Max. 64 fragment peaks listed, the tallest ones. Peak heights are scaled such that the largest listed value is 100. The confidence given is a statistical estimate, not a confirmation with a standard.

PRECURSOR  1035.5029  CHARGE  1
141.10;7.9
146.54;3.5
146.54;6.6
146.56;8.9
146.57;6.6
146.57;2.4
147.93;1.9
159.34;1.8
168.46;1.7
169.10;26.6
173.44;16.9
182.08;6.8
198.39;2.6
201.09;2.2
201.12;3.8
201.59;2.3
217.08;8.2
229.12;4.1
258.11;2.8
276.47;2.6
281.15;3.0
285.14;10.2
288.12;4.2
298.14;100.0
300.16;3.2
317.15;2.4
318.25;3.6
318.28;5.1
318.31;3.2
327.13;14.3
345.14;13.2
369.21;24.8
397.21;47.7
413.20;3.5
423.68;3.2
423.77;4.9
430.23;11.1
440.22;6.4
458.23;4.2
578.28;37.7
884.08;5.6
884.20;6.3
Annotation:
182.08 y1
217.08 b2
281.15 y2
288.12 b3
317.15 a4
345.14 b4
430.23 a5
440.22 b5-H2O
458.23 b5
578.28 y5
Proposed sequence: SEAGLPAEVY
Confidence: 0.99
PTMs: none | Elemental formula: C46H70N10O17 | Precursor mass error: +3.5 ppm | Intensity explained: 22% | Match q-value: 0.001 | Protein: Filamin-A (FLNA, P21333)

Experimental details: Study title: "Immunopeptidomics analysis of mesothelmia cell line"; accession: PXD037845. Sample source (organism): Homo sapiens. The peptides under study were measured in the absence of a protease digestion step. Instrument: Orbitrap Fusion.